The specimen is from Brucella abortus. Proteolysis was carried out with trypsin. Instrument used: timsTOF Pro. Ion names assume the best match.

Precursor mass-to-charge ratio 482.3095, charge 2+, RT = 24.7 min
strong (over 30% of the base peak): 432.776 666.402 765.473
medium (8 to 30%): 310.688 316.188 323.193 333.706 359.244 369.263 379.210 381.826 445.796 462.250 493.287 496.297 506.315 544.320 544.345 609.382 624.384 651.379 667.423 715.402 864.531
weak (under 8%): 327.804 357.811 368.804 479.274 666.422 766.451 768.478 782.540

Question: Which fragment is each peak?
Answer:
- y3, 359.244
- y4, 496.297
- y5, 609.382
- y6, 666.402
- y6(2+), 333.706
- y7, 765.473
- y8, 864.531
- y8(2+), 432.776
- y4-17, 479.274
- int. GIHA, 379.210

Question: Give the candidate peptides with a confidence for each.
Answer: VVVGIHALR
Match confidence: very strong

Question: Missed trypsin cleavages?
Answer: No missed sites.

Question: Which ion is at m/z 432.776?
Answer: m/z 432.776 is due to y8(2+), that is, the last 8 residues (VVGIHALR), charge 2+.

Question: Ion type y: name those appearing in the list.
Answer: y3, y4, y5, y6, y7 and y8.

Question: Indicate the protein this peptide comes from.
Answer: Oligopeptide ABC transporter, permease protein (BruAb2_0686, Q577U1), residues 218 to 226.